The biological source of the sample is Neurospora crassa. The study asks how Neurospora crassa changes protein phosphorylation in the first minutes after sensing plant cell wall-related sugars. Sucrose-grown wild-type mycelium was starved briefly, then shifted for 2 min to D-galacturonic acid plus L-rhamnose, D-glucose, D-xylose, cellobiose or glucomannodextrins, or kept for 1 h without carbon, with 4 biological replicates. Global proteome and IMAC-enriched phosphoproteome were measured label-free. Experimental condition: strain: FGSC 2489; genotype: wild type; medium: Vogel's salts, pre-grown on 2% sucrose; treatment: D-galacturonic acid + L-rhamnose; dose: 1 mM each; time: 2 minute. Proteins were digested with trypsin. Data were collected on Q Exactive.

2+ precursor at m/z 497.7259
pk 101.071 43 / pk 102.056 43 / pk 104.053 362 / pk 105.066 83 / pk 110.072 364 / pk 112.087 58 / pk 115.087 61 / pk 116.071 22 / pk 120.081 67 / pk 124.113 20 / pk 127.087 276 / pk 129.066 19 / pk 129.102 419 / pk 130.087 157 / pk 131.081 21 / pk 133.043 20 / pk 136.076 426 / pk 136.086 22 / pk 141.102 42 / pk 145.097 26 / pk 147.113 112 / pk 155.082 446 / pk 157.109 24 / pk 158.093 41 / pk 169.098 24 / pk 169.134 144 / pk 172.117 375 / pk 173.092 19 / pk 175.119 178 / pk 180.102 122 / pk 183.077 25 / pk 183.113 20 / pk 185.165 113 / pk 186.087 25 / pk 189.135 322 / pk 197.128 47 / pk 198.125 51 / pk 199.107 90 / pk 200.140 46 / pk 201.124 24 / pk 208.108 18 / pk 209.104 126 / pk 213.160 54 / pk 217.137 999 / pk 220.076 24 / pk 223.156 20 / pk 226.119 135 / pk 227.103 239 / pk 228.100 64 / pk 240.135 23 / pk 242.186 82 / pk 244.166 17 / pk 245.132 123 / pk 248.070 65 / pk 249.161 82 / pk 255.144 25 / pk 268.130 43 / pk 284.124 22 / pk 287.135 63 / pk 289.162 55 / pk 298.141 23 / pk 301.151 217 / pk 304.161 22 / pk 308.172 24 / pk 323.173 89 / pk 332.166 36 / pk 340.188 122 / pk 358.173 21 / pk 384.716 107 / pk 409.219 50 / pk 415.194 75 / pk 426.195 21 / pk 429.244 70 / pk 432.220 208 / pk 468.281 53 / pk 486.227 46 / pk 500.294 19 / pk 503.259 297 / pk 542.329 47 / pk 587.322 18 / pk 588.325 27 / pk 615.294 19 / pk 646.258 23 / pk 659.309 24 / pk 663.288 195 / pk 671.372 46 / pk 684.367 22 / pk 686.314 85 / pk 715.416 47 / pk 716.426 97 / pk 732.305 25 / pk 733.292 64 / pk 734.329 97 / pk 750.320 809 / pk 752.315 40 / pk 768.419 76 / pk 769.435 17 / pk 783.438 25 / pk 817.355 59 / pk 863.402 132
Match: IMANM(+15.99)ENR [probable, 90%]
Precursor error: +0.1 ppm
Marked peaks: [(102.056, "E immonium"), (104.053, "M immonium"), (112.087, "R-NH3 immonium"), (157.109, "y1-H2O"), (158.093, "y1-NH3"), (175.119, "y1"), (217.137, "a2"), (245.132, "b2"), (289.162, "y2"), (732.305, "y6-H2O"), (733.292, "y6-NH3"), (750.320, "y6")]